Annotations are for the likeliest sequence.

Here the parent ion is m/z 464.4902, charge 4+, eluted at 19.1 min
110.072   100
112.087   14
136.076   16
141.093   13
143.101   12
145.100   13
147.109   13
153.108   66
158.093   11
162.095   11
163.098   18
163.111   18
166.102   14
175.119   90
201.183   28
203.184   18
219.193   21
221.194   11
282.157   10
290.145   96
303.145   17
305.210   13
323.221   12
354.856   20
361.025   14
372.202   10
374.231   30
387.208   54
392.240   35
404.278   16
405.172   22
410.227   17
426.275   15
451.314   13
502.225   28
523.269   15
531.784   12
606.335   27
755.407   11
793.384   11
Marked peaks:
m/z 175.119: y1 +R
m/z 290.145: y2 +D
m/z 405.172: y3 +N[Deamidated]
m/z 502.225: y4 +P
m/z 793.384: y7 +PPP
m/z 392.240: b1 +[iTRAQ8plex]-S
m/z 606.335: b3 +VN[Deamidated]
m/z 372.202: b4^2+ +H
m/z 531.784: b6^2+ +YR
m/z 354.856: b6^3+
m/z 387.208: b7^3+ +P
m/z 158.093: y1-NH3
m/z 523.269: b6-NH3^2+
m/z 110.072: imm H
m/z 112.087: imm R-NH3
m/z 136.076: imm Y
m/z 305.210: tag ion
Rank 1: [iTRAQ8plex]-SVN[Deamidated]HYRPPPPN[Deamidated]DR, fairly confident
Modified residues: an iTRAQ 8-plex tag on the N-terminus, deamidation on N3 and deamidation on N11
Formula: C74[13C]7H123N24[15N]O25
Mass error: -0.5 ppm
Measured neutral mass: 1853.932 Da

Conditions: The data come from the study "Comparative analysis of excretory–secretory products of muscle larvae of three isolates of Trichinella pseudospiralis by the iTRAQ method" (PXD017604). The sample analysed here came from Trichinella pseudospiralis. Conditions of this sample: material: excretory-secretory products of muscle larvae; time: muscle larva stage; isolates mixed: USA, Australia, Russia (2 channels each). Proteins were proteolysed with trypsin. MS used: Q Exactive.